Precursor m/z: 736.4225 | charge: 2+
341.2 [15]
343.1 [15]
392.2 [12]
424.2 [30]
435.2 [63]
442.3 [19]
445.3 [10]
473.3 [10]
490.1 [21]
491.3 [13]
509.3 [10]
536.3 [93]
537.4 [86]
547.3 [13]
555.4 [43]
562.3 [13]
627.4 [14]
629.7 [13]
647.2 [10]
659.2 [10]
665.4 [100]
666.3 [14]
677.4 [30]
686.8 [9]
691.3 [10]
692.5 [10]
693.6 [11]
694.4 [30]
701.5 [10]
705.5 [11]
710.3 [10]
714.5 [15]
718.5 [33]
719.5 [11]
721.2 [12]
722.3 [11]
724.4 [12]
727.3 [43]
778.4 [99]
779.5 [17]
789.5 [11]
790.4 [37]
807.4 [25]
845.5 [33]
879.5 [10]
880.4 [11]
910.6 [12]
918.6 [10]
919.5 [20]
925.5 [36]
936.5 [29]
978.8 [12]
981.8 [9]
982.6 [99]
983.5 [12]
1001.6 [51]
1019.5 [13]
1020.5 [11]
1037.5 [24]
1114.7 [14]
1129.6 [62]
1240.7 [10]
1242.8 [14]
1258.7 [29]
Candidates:
1. TQQIGVIGLAVM[Carbamidomethyl]GK (35%)
2. TQQIGVIGLAVMGK[Carbamidomethyl] (5%)
Too few site-determining ions to place the modification firmly.
Precursor neutral mass: 1470.830 Da
Explained peaks for the first candidate: {"341.2": "b3-17", "392.2": "y3", "562.3": "y5", "627.4": "b6", "727.3": "precursor-18^2", "845.5": "y8", "910.6": "b9", "1001.6": "y10", "1114.7": "y11", "1242.8": "y12"}

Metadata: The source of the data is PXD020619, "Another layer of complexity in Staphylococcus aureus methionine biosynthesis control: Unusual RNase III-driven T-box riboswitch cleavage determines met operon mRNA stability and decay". The origin of the sample is Staphylococcus aureus subsp. aureus str. Newman. Sample details: strain: Newman; material: cells; medium: chemically defined medium without methionine; treatment: methionine addition after methionine deprivation; dose: 10 mM methionine; time: 60 min after methionine addition; method: Orbitrap Elite, label-free. enzyme=trypsin. MS2 fragmentation method: CID. Fragment masses are of low resolution, good to about 0.5 m/z.